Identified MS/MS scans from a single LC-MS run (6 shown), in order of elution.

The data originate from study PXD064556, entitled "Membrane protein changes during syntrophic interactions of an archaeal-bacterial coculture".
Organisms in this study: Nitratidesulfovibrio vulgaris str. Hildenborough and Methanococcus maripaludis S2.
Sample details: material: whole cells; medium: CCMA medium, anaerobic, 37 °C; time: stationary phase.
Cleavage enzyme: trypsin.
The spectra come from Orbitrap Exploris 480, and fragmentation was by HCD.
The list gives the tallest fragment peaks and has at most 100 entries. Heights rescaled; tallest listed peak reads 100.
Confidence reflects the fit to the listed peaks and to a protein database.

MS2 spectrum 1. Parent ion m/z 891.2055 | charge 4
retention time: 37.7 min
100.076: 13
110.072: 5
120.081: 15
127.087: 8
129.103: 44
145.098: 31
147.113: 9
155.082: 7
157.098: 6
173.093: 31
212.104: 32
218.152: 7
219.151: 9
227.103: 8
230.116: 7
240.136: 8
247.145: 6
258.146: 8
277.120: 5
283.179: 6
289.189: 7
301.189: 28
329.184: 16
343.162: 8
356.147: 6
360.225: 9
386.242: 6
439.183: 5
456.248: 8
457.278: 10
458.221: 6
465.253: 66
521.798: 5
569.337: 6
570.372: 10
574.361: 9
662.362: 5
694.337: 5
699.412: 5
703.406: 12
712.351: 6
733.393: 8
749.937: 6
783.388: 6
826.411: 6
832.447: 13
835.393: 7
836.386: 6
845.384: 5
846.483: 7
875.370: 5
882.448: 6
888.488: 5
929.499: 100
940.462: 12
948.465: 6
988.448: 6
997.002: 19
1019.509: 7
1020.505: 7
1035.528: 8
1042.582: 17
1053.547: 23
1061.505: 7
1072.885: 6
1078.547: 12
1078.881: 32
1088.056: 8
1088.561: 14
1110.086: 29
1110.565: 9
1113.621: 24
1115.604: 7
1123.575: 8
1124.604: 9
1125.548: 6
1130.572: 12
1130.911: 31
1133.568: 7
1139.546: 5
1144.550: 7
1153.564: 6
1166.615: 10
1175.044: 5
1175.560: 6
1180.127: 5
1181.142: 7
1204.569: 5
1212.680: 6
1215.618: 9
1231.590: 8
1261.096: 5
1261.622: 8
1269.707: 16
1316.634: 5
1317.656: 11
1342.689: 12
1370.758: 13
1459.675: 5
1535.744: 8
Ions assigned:
y1	147.113
y2	218.152
y3	289.189
y3^2+	145.098
y4	360.225
y6	574.361
y7	703.406
y8	832.447
y9	929.499
y9^2+	465.253
y10	1042.582
y10^2+	521.798
y11	1113.621
y12	1212.680
y13	1269.707
y14	1370.758
y15^2+	749.937
y21^2+	1088.056
y22^2+	1123.575
y23^2+	1180.127
y29^3+	1035.528
y30^3+	1078.547
y32^3+	1130.572
b2	173.093
b3	230.116
b4	329.184
b5	458.221
b12	1316.634
b13^2+	694.337
b22^2+	1175.560
y1-H2O	129.103
y9-H2O^2+	456.248
b2-H2O	155.082
b3-H2O	212.104
a4	301.189
int. GV	157.098
int. VF-CO	219.151
int. PE	227.103
int. EK-H2O	240.136
int. VF	247.145
int. EK	258.146
int. EF	277.120
int. PEE	356.147
int. KTGV	386.242
H immonium	110.072
F immonium	120.081
y30^3+ M+1	1078.881
y21^2+ M+1	1088.561
y32^3+ M+1	1130.911
Peptide: ATGVEFEFNHALAGDEVFEKTGVALPEETIAAAK
Chance of being right: 0.99
Formula: C160H245N39O53
Theoretical neutral mass: 3560.7675 Da
Protein's organism: Methanococcus maripaludis

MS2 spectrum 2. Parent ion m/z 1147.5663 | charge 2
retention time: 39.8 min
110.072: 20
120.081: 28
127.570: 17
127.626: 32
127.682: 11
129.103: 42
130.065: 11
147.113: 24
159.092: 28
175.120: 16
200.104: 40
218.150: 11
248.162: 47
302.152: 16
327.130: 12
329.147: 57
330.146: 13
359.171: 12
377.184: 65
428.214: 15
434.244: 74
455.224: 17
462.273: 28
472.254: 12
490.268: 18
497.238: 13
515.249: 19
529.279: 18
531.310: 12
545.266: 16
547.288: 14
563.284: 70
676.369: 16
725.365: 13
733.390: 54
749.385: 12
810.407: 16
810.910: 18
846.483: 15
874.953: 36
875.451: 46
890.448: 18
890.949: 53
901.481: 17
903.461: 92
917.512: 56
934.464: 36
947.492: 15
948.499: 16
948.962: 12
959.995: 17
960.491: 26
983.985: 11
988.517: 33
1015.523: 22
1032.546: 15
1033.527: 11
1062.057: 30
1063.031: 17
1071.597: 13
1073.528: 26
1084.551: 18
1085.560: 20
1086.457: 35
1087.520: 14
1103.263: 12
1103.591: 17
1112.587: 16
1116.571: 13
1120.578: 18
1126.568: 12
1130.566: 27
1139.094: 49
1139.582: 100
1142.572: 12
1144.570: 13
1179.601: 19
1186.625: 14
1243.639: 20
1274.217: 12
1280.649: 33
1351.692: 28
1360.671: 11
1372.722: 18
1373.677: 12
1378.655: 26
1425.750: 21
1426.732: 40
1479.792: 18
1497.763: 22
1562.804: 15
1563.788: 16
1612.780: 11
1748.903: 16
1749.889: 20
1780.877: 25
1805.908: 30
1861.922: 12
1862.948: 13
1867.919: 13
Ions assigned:
y1	147.113
y2	218.150
y5	531.310
y9	947.492
y10	1084.551
y13	1425.750
y17^2+	890.448
b2	200.104
b3	329.147
b4	428.214
b5	515.249
y1-H2O	129.103
b5-H2O	497.238
H immonium	110.072
y9 M+1	948.499
y10 M+1	1085.560
Peptide: AQEVSPADAPMLHAMVDELAAK
Chance of being right: 0.90
Formula: C98H160N26O33S2
Theoretical neutral mass: 2293.1083 Da
Protein's organism: Nitratidesulfovibrio vulgaris

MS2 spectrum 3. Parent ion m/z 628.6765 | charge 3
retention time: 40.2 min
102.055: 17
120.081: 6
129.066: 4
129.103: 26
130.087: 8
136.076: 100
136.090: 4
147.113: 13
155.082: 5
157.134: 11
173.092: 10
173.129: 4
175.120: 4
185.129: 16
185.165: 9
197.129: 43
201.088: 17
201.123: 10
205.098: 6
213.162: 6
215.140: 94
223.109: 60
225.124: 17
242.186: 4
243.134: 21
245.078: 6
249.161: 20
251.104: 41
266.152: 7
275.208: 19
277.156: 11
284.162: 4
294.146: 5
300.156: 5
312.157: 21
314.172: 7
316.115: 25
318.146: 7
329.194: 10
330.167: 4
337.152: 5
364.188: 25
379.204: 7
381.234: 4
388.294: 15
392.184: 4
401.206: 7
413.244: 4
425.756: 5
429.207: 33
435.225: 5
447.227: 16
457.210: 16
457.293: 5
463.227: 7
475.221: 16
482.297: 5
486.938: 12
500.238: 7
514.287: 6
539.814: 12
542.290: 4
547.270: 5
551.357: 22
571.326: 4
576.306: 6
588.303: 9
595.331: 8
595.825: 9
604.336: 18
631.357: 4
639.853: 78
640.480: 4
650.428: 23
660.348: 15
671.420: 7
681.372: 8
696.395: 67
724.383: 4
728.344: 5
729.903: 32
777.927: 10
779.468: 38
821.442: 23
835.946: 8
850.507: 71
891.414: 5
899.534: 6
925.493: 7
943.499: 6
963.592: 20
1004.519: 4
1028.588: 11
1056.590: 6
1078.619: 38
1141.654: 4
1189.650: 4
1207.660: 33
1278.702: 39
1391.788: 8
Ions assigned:
y1	147.113
y2	275.208
y3	388.294
y4	551.357
y5	650.428
y6	779.468
y7	850.507
y7^2+	425.756
y8	963.592
y8^2+	482.297
y9	1078.619
y9^2+	539.814
y10	1207.660
y10^2+	604.336
y11	1278.702
y11^2+	639.853
y12	1391.788
y12^2+	696.395
y13^2+	777.927
y14^2+	821.442
b2	243.134
b3	330.167
y1-H2O	129.103
y1-NH3	130.087
y6-H2O^2+	381.234
y10-H2O	1189.650
y10-H2O^2+	595.331
y10-NH3^2+	595.825
b2-H2O	225.124
b3-H2O	312.157
b4-H2O	475.221
b5-H2O	588.303
a1	102.055
a2	215.140
int. LA-CO	157.134
int. AE-CO	173.092
int. LS-CO	173.129
int. LA	185.129
int. AE	201.088
int. LS	201.123
int. SY-CO	223.109
int. IK	242.186
int. ED	245.078
int. YL-CO	249.161
int. SY	251.104
int. YL	277.156
int. DLA	300.156
int. LAE	314.172
int. AED	316.115
int. LSY	364.188
int. EVY	392.184
int. LAEV	413.244
int. SYLA	435.225
Y immonium	136.076
Peptide: ELSYLAEDLAEVYIKK
Chance of being right: 0.99
Formula: C87H138N18O28
Theoretical neutral mass: 1882.9928 Da
Protein's organism: Methanococcus maripaludis
Apparently also in the isolation window: ERFNLPVSIPGYLEEVTLKPGR (4+), giving y1 175.120, y3 329.194, y4 457.293, b5 660.348, y6 671.420, y8 899.534, b8 943.499, b9 1056.590, y10 1141.654

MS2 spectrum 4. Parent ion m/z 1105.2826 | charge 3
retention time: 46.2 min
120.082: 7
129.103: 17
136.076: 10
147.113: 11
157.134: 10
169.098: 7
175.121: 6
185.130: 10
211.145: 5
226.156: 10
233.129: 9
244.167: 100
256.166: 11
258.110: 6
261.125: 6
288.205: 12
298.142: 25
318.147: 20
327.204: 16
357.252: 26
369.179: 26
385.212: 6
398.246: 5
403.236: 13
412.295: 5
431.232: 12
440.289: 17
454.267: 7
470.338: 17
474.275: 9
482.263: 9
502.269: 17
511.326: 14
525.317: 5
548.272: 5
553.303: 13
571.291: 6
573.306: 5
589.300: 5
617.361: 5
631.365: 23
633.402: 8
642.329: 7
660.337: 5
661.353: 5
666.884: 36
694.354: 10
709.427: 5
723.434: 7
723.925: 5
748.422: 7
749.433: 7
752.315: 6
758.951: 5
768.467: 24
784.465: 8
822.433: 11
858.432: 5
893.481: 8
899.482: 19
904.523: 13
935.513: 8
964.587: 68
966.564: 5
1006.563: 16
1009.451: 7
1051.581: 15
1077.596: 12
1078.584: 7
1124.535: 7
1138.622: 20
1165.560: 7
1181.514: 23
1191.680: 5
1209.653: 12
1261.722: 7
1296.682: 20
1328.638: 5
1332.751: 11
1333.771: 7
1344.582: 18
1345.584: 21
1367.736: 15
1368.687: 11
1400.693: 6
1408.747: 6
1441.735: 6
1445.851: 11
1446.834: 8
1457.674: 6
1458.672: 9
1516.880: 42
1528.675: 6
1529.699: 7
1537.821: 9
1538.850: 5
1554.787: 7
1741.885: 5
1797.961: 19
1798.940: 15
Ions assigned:
y1	147.113
y2	244.167
y3	357.252
y4	470.338
y5	633.402
y6	748.422
y8	904.523
y9	1051.581
y10	1138.622
y11	1209.653
y12	1296.682
y13	1367.736
y15	1537.821
y17	1797.961
y17^2+	899.482
b2	185.130
b3	256.166
b4	327.204
b5	440.289
b6	511.326
b8	768.467
b10	964.587
b13	1261.722
b13^2+	631.365
b14	1332.751
b14^2+	666.884
b15	1445.851
b15^2+	723.434
b16	1516.880
b16^2+	758.951
y1-H2O	129.103
y2-H2O	226.156
a2	157.134
a5	412.295
int. PA	169.098
int. IP	211.145
int. PY-CO	233.129
int. PY	261.125
int. PAE	298.142
int. PYG	318.147
int. PAEA	369.179
int. AEAL	385.212
int. PYGL	431.232
int. KEPV	454.267
int. PAEAL	482.263
int. PYGLA	502.269
int. PAEALA	553.303
int. PYGLAS	589.300
F immonium	120.082
Y immonium	136.076
Peptide: ALAALAKEPVPAEALAPYGLASASFGVDYIIPK
Chance of being right: 0.99
Formula: C156H245N35O44
Theoretical neutral mass: 3312.8010 Da
Protein's organism: Nitratidesulfovibrio vulgaris

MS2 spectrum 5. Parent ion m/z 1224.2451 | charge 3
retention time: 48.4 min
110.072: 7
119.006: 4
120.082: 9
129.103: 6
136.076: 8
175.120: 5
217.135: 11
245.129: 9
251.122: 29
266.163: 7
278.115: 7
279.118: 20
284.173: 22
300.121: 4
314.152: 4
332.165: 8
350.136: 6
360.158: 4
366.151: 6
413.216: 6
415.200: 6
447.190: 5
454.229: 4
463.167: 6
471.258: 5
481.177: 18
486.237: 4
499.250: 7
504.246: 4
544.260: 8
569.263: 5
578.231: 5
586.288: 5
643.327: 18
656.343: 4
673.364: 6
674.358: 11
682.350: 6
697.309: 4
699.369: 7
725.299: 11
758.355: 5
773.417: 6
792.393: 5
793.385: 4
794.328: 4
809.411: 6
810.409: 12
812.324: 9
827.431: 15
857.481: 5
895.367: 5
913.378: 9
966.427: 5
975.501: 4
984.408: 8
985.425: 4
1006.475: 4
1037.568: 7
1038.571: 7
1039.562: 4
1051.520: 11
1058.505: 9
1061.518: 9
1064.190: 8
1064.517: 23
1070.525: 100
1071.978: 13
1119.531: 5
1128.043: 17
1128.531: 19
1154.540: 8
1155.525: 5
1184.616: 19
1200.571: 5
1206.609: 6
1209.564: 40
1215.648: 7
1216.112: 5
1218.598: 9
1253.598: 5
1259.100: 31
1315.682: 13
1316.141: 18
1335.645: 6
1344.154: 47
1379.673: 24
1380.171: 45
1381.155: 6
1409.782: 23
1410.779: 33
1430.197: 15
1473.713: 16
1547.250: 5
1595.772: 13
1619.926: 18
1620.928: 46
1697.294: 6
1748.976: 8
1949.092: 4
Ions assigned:
y2	284.173
y3	413.216
y4	544.260
y5	643.327
y6	758.355
y18^2+	1070.525
y19^2+	1128.043
y20^2+	1209.564
y21^2+	1259.100
y23^2+	1344.154
y24^2+	1379.673
y25^2+	1430.197
y26^2+	1473.713
y27^2+	1547.250
y28^2+	1595.772
b2	279.118
b3	366.151
b4	481.177
b5	578.231
b6	725.299
b8	913.378
b12	1253.598
y1-H2O	129.103
y2-H2O	266.163
y18-H2O^2+	1061.518
y19-NH3^2+	1119.531
y20-H2O^2+	1200.571
y23-NH3^2+	1335.645
b4-H2O	463.167
b7-H2O	794.328
b8-H2O	895.367
a2	251.122
a6	697.309
int. PF-CO	217.135
int. PF	245.129
int. SDP	300.121
int. PFS-H2O	314.152
int. PFS	332.165
int. FSD	350.136
int. DPF	360.158
int. FSDP	447.190
int. PFSTA	504.246
H immonium	110.072
F immonium	120.082
Y immonium	136.076
y24^2+ M+1	1380.171
Peptide: MFSDPFSTAGLVYDPSMTTGFRYEVLDVMEHK
Chance of being right: 0.99
Formula: C165H244N38O51S3
Theoretical neutral mass: 3669.6830 Da
Protein's organism: Methanococcus maripaludis
Apparently also in the isolation window: LGDNVSLQPIPAAELAAINGVLDR (2+), giving y1 175.120, b5 499.250, b6 586.288, y6 673.364, b7 699.369, b8 827.431, b10 1037.568, y14 1409.782, y16 1619.926

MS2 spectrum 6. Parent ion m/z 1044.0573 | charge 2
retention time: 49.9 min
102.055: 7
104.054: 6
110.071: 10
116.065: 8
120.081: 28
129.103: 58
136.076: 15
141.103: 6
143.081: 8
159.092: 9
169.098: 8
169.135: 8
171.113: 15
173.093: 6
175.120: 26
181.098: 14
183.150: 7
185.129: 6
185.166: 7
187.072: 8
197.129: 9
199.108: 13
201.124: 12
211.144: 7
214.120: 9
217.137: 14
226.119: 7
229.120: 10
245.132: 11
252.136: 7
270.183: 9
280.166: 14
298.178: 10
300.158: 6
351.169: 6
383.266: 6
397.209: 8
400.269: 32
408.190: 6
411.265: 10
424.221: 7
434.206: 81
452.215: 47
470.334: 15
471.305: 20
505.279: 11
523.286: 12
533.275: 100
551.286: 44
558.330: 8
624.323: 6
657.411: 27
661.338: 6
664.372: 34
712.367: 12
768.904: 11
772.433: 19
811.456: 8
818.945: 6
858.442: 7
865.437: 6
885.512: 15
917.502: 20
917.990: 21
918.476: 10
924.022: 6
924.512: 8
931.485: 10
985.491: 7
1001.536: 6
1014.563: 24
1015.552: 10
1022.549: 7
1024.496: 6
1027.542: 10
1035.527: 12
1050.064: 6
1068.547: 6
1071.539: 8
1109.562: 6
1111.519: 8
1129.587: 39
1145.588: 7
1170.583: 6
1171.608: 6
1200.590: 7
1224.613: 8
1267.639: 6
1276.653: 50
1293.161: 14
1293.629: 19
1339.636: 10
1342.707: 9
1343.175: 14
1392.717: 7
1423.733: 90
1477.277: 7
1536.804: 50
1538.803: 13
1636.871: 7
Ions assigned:
y1	175.120
y3	400.269
y4	471.305
y6	657.411
y7	772.433
y8	885.512
y9	1014.563
y10	1129.587
y11	1276.653
y12	1423.733
y12^2+	712.367
y13	1536.804
y13^2+	768.904
y16^2+	917.502
b4	351.169
b5	452.215
b6	551.286
b7	664.372
b5-H2O	434.206
b6-H2O	533.275
a3	226.119
a5	424.221
a6	523.286
parent-NH3^2+	1035.527
int. AP-CO	141.103
int. AA	143.081
int. AP	169.098
int. VA	171.113
int. PT-H2O	181.098
int. PT	199.108
int. TV	201.124
int. ID	229.120
int. PTV-H2O	280.166
int. PTV	298.178
int. PTVI	411.265
int. PTVIF	558.330
E immonium	102.055
F immonium	120.081
Peptide: (pyro)-QAAPTVIFFDEIDSVAPKR
Chance of being right: 0.90
Formula: C96H147N23O29
Theoretical neutral mass: 2086.0735 Da
Protein's organism: Methanococcus maripaludis